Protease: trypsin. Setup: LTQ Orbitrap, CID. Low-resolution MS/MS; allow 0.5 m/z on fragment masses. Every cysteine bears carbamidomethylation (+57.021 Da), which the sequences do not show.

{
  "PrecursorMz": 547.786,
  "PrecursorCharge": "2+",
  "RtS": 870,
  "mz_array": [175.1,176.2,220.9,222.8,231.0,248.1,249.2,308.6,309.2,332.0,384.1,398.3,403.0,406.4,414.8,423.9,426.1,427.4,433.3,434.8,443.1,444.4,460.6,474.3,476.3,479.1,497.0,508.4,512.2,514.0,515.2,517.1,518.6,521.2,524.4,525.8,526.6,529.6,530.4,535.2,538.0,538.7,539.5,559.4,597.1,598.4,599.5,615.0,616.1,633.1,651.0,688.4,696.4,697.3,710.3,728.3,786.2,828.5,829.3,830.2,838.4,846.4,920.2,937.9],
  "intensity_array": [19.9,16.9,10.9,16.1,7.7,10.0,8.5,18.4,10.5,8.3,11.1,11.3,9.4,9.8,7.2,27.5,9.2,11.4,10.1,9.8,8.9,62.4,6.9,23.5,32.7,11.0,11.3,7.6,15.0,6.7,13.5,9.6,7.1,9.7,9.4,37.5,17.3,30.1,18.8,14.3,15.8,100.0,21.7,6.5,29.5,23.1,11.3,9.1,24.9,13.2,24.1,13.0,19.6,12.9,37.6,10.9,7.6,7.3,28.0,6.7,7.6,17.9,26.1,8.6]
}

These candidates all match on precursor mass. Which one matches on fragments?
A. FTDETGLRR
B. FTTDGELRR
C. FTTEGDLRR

Selected: C, FTTEGDLRR.

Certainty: 99%
Ion assignments: 538.7 prec-H2O^2, 444.4 y3, 829.3 y7-NH3, 920.2 b8, 616.1 y5, 651.0 b6, 474.3 y8^2, 175.1 y1, 308.6 y5^2, 846.4 y7, 633.1 b6-H2O, 479.1 b4, 220.9 a2, 728.3 y6-NH3, 426.1 y3-H2O, 332.0 b3-H2O, 231.0 b2-H2O, 828.5 y7-H2O, 414.8 y7-H2O^2, 460.6 b8^2, 830.2 y7-NH3 iso1, 559.4 y4